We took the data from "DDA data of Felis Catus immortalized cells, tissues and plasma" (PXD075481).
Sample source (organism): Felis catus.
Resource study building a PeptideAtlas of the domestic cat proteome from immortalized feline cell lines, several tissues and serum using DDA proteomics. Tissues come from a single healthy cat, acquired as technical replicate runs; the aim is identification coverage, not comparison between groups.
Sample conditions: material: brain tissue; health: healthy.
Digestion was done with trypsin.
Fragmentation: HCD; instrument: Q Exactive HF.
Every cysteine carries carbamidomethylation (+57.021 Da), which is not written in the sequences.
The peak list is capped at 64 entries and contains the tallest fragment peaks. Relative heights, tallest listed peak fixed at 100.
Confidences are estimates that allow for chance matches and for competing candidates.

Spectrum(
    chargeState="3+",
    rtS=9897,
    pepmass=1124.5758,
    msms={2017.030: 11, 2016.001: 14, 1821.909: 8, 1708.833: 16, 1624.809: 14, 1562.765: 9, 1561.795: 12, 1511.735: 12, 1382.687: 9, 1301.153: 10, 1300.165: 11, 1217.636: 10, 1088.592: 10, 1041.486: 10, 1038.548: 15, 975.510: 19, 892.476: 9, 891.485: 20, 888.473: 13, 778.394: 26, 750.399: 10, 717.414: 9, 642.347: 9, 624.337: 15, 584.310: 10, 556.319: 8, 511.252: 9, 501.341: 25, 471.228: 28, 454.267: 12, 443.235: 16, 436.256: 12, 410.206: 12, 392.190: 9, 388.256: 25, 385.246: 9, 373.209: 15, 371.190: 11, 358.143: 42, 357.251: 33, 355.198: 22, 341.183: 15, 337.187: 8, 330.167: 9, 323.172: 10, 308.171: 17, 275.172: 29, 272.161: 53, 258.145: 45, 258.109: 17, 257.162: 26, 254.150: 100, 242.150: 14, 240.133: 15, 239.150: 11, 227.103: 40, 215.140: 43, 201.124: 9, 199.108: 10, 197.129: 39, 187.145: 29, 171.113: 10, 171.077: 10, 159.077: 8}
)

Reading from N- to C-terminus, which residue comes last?
Lysine, i.e. K.

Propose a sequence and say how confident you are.
LTGLTSSIPEMILGHLFSQEELSGNSELIQK
How sure: 99%

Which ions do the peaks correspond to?
159.077 is TG internal, 171.113 is GL internal, 187.145 is a2, 197.129 is b2-H2O, 199.108 is PE-CO internal, 201.124 is SI internal, 215.140 is b2, 227.103 is PE internal, 242.150 is IQ internal, 254.150 is b3-H2O, 257.162 is y2-H2O, 258.109 is QE internal, 258.145 is y2-NH3, 272.161 is b3, 275.172 is y2, 308.171 is LGH internal, 330.167 is ELS internal, 357.251 is a4, 358.143 is PEM internal, 373.209 is TGLT internal, 385.246 is b4, 388.256 is y3, 471.228 is IPEM internal, 501.341 is y4, 584.310 is PEMIL internal, 642.347 is b7-H2O, 717.414 is y6, 888.473 is y8, 975.510 is y9, 1088.592 is y10, 1217.636 is y11, 1300.165 is y23++, 1708.833 is y15, 1821.909 is y16, 2016.001 is y18

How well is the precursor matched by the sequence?
Referenced to the computed m/z of 1124.5850, the error is -8.1 ppm.

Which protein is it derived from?
NDRG family member 2 (NDRG2, A0ABI7Y0K3), residues 206 to 236.

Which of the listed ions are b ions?
b2, b3 and b4.